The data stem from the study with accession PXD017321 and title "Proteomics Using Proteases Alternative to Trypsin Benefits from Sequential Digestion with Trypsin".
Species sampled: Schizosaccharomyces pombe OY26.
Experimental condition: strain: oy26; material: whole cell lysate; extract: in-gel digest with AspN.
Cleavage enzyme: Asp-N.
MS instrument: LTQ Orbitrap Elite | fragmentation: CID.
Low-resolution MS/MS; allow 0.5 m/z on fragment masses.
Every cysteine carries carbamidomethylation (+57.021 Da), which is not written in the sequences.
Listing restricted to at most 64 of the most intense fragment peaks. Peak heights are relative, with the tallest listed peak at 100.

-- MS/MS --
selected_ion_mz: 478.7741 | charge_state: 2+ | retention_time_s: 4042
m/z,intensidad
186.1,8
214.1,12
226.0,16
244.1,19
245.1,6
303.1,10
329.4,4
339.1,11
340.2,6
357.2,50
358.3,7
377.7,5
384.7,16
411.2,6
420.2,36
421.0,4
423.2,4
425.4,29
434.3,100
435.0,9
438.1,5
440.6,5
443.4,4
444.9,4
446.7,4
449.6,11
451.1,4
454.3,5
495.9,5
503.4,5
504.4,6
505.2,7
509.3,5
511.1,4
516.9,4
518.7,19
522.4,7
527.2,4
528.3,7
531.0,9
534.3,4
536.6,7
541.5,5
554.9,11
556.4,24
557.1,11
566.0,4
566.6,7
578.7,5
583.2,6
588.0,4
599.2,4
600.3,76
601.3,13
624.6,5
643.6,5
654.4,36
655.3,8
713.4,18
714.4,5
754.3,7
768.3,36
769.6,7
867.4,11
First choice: DKIPTVNVA
ID confidence: high
Other possibilities: n/a
Molecular formula: C42H73N11O14
Calculated monoisotopic mass: 955.5338 Da
Error: -0.2 ppm
Intensity explained: 55%
Bond coverage: 6 of 8
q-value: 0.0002
Protein: 25S rRNA (cytosine-C(5))-methyltransferase nop2 (nop2, O94268)
Organism: Schizosaccharomyces pombe
Precursor neutral mass: 955.534 Da
Stretches of unproven order: D1-K2, T5-V6
Peak assignments:
b2-H2O	226.0
b2	244.1
y3	303.1
b3-H2O	339.1
b3	357.2
b3+i	358.3
b7^2	384.7
b8^2	434.3
b4	454.3
a5	527.2
y6	600.3
y6+i	601.3
b6	654.4
b6+i	655.3
y7	713.4
y7+i	714.4
b7	768.3
b8	867.4